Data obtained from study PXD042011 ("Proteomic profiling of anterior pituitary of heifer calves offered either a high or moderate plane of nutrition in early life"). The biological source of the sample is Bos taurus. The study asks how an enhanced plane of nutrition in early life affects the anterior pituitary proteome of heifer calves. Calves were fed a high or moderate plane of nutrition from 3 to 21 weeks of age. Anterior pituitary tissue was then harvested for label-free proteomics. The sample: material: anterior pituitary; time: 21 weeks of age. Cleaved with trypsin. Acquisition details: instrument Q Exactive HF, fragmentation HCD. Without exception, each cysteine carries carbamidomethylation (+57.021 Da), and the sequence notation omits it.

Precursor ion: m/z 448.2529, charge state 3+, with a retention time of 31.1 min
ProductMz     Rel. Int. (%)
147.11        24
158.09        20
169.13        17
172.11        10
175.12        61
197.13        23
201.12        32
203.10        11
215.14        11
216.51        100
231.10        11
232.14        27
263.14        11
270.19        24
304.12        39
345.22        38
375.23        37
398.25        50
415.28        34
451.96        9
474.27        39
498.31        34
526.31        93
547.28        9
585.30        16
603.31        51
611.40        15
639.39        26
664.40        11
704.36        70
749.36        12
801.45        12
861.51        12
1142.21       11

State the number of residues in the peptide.
11 residues long.

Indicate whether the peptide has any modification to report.
No, nothing to report.

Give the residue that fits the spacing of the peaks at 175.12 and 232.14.
A difference of 57.02 is observed; it matches glycine (G), residue mass 57.02.

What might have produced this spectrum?
RIQQLTEELGR (very high)

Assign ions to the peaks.
y(1)-NH3 158.09, y(1) 175.12, internal LT-H2O 197.13, internal TE-CO 203.10, internal LT 215.14, internal TE 231.10, y(2) 232.14, b(2) 270.19, y(3) 345.22, b(3) 398.25, y(4) 474.27, a(4) 498.31, b(4) 526.31, y(5)-H2O 585.30, y(5) 603.31, b(5) 639.39, y(6) 704.36